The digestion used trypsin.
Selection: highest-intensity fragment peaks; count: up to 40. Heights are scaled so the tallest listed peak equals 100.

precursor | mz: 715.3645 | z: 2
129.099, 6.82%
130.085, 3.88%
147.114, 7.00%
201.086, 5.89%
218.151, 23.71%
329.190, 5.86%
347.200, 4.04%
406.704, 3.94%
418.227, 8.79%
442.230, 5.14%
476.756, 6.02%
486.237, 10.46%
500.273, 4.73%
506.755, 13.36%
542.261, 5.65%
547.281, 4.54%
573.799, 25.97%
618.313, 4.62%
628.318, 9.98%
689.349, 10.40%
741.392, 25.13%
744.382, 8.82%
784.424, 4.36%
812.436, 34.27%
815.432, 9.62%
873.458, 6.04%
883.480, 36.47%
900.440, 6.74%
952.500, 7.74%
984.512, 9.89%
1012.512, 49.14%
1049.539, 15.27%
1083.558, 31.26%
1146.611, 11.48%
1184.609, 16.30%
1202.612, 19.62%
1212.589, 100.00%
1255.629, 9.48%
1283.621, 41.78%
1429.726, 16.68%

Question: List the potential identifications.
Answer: AREEAALAAEAEAK (firm, 99%)

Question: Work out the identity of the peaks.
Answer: y1-NH3 130.085; y1 147.114; internal EA 201.086; y2 218.151; a3 329.190; y3 347.200; b8++ 406.704; y4 418.227; b9++ 442.230; b4 486.237; b10++ 506.755; b11++ 542.261; y5 547.281; y6 618.313; b6 628.318; y7 689.349; b7 741.392; y8-H2O 784.424; b8 812.436; y9 873.458; b9 883.480; a10 984.512; b10 1012.512; b11 1083.558; y12-H2O 1184.609; y12 1202.612; b12 1212.589; a13 1255.629; b13 1283.621; prec 1429.726

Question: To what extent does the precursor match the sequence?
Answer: The m/z should be 715.3677 in theory, so the error is -4.5 ppm.

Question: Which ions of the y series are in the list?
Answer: y1, y2, y3, y4, y5, y6, y7, y9 and y12.

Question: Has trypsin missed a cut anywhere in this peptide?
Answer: Yes: after R2 (1 in all).